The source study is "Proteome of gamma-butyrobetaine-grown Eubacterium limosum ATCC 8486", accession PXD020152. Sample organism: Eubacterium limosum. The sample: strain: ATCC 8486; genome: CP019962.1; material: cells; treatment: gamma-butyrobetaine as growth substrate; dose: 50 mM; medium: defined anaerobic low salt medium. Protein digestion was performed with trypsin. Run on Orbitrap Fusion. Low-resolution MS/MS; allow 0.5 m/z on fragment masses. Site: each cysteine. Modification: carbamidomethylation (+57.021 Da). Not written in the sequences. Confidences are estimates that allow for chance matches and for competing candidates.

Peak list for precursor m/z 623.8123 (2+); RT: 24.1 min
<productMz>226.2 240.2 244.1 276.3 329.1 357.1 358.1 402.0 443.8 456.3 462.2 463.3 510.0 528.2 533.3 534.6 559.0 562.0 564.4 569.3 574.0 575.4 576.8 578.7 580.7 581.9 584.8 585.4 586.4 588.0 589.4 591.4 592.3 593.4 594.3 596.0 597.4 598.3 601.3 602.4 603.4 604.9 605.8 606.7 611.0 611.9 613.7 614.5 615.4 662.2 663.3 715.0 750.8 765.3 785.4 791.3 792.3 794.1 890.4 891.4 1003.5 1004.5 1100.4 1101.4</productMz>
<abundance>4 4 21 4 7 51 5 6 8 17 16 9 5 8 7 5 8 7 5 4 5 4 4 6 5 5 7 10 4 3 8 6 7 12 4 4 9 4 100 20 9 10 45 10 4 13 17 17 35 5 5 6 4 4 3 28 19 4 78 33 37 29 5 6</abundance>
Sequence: NEIVEEASVEK
P(correct): 0.99
Modified residues: none
Error: +1.0 ppm
Explained intensity: 40%
Backbone bonds with an ion: 6 of 10
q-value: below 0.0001
Measured neutral mass: 1245.610 Da
Stretches of unproven order: N1-E2, S8-E10
Identified fragments: 226.2 b2-H2O, 244.1 b2, 329.1 a3, 357.1 b3, 358.1 b3 M+1, 456.3 b4, 462.2 y4, 533.3 y5, 785.4 b7, 791.3 y7, 890.4 y8, 891.4 y8 M+1, 1003.5 y9, 1004.5 y9 M+1, 1100.4 b10